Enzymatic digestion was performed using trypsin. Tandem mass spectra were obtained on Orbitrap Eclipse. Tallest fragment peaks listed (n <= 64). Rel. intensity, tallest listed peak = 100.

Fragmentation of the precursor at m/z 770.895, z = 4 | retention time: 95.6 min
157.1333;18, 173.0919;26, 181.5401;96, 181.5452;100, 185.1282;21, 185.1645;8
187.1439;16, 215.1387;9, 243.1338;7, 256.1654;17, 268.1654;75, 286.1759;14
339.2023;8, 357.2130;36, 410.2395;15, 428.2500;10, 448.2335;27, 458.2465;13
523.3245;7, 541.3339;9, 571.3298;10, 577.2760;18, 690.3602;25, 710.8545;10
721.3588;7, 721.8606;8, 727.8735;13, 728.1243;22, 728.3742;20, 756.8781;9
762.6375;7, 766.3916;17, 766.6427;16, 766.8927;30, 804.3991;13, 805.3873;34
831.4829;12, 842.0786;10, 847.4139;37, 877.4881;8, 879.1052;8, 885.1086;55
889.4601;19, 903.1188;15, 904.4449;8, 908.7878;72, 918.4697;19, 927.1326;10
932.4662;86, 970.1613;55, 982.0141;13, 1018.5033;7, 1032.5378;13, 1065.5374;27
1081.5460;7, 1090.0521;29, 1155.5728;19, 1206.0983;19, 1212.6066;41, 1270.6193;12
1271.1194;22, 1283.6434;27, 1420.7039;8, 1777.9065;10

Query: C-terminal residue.
Arginine, R.

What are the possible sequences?
ATLAALETMDTGKPFLHAFFIDLEGCIR (prob. 99%)

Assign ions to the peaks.
m/z 157.1333: int. LA-CO
m/z 173.0919: b2
m/z 185.1282: int. LA
m/z 187.1439: int. TL-CO
m/z 215.1387: int. TL
m/z 243.1338: int. LE
m/z 256.1654: int. LAA
m/z 268.1654: b3-H2O
m/z 286.1759: b3
m/z 339.2023: b4-H2O
m/z 357.2130: b4
m/z 410.2395: b5-H2O
m/z 428.2500: b5
m/z 448.2335: y4
m/z 523.3245: b6-H2O
m/z 541.3339: b6
m/z 577.2760: y5
m/z 690.3602: y6
m/z 710.8545: y12²⁺
m/z 727.8735: y26⁴⁺
m/z 728.1243: y26⁴⁺+i
m/z 728.3742: y26⁴⁺+2i
m/z 766.3916: p-H2O⁴⁺
m/z 766.6427: p-NH3⁴⁺
m/z 766.8927: p-NH3⁴⁺+i
m/z 804.3991: y21³⁺
m/z 805.3873: y7
m/z 847.4139: y22³⁺
m/z 885.1086: y23³⁺
m/z 889.4601: y15²⁺
m/z 908.7878: y24³⁺
m/z 918.4697: y8
m/z 932.4662: y25³⁺
m/z 970.1613: y26³⁺
m/z 982.0141: y17²⁺
m/z 1032.5378: y18²⁺
m/z 1065.5374: y9
m/z 1081.5460: y19-NH3²⁺
m/z 1090.0521: y19²⁺
m/z 1155.5728: y20²⁺
m/z 1206.0983: y21²⁺
m/z 1212.6066: y10
m/z 1270.6193: y22²⁺
m/z 1271.1194: y22²⁺+i
m/z 1283.6434: y11
m/z 1420.7039: y12
m/z 1777.9065: y15